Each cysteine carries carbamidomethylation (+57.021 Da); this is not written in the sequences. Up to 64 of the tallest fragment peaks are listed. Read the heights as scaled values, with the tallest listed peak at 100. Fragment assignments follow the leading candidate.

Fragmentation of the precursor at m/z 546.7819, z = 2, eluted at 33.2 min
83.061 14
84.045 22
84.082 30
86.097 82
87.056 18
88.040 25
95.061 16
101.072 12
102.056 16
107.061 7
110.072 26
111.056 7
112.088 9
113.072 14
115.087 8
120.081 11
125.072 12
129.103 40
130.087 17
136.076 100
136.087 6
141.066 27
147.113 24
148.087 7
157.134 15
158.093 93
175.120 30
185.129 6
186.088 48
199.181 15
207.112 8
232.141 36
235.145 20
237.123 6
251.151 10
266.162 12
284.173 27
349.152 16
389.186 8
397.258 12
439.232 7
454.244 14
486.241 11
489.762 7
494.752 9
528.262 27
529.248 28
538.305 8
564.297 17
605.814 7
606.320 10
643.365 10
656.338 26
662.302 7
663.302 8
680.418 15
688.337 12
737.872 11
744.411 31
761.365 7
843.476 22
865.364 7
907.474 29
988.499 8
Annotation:
147.113	y1 +K
284.173	y2 +H
397.258	y3 +L
643.365	y5 +M[+15.9949]V
744.411	y6 +T
907.474	y7 +Y
454.244	y7^2
489.762	y8^2 +A
186.088	b2 +NA
349.152	b3 +Y
129.103	y1-H2O
130.087	y1-NH3
266.162	y2-H2O
843.476	y7-CH4SO
87.056	a1
158.093	a2
251.151	int LH
84.082	imm. K-NH3
86.097	imm. L/I
110.072	imm. H
136.076	imm. Y
Candidate peptides:
  NAYTM[+15.9949]VLHK (confidence 99%)
Chemical formula: C48H77N13O14S
Monoisotopic mass: 1091.5434 Da
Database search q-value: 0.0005
Stretches of unproven order: M5-V6

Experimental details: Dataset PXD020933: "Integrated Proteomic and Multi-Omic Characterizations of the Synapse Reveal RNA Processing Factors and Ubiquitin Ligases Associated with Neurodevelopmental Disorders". Organisms in this study: Homo sapiens and Mus musculus. Sample details: material: cortex; genotype: wild type; treatment: immunoprecipitation with anti-CUL3; time: adult; extract: immunoprecipitate. Protein digestion was performed with trypsin. Fragment spectra were generated by HCD and measured on Q Exactive.